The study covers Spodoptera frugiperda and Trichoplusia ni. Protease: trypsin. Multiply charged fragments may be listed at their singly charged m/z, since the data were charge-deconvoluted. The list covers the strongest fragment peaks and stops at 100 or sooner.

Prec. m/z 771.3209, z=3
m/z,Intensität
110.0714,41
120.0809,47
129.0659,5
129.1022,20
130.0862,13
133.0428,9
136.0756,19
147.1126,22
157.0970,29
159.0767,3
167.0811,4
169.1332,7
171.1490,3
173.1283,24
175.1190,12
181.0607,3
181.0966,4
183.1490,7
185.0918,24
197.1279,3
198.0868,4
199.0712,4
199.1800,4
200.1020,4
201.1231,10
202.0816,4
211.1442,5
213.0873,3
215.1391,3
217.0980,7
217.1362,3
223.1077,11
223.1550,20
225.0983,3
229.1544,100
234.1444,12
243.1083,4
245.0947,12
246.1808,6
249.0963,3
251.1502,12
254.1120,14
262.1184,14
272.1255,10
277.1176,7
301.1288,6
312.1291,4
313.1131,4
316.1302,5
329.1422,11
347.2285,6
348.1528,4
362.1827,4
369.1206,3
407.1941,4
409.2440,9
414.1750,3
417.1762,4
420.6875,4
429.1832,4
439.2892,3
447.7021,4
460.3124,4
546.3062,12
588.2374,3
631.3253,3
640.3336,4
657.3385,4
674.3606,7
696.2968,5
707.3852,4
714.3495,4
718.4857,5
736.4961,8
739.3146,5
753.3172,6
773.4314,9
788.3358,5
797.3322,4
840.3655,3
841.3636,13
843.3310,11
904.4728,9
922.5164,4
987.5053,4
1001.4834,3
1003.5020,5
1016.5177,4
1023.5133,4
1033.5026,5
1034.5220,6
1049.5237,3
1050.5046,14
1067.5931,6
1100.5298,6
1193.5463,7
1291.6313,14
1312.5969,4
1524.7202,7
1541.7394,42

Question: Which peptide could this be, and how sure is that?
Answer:
1) SPSYFNM[Oxidation]M[Oxidation]EC[Carbamidomethyl]EMVQHYVK (confidence 99%)

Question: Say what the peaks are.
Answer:
* 110.0714 = immonium H
* 120.0809 = immonium F
* 129.1022 = y1-H2O
* 130.0862 = y1-NH3
* 133.0428 = immonium C(cam)
* 136.0756 = immonium Y
* 147.1126 = y1
* 157.0970 = a2
* 167.0811 = b2-H2O
* 185.0918 = b2
* 229.1544 = y2-NH3
* 246.1808 = y2
* 254.1120 = b3-H2O
* 262.1184 = FN internal
* 272.1255 = b3
* 301.1288 = HY internal
* 348.1528 = PSY internal
* 409.2440 = y3
* 417.1762 = b4-H2O
* 546.3062 = y4
* 657.3385 = y5-NH3
* 674.3606 = y5
* 696.2968 = b6
* 773.4314 = y6
* 843.3310 = b7
* 904.4728 = y7
* 1033.5026 = y8
* 1193.5463 = y9

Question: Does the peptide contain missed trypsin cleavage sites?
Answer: Zero.

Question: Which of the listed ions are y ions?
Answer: y1, y2, y3, y4, y5, y6, y7, y8 and y9.

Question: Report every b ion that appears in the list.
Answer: b2, b3, b6 and b7.